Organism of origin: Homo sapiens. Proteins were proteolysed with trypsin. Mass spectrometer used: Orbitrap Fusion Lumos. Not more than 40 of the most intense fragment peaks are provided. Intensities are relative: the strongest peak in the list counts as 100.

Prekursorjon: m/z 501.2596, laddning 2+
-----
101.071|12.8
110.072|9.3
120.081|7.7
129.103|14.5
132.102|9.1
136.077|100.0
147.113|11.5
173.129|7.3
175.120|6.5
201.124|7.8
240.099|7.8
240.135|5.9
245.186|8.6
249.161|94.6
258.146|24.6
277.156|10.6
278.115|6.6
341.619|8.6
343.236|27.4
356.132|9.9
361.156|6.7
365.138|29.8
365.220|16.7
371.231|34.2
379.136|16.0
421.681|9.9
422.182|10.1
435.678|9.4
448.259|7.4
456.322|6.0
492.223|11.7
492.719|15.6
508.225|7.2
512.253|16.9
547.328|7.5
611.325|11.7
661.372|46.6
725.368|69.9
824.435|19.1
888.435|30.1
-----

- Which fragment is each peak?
  120.081 immonium F
129.103 y(1)-H2O
136.077 immonium Y
147.113 y(1)
201.124 y(2)-NH3
249.161 a(2)
277.156 b(2)
278.115 internal YN
361.156 internal NVM[Oxidation]
365.220 y(3)
448.259 y(4)-CH4SO
508.225 internal NVM[Oxidation]F
512.253 y(4)
547.328 y(5)-CH4SO
611.325 y(5)
661.372 y(6)-CH4SO
725.368 y(6)
824.435 y(7)-CH4SO
888.435 y(7)

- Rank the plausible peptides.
  LYNVM[Oxidation]FAK
Estimated probability: 0.99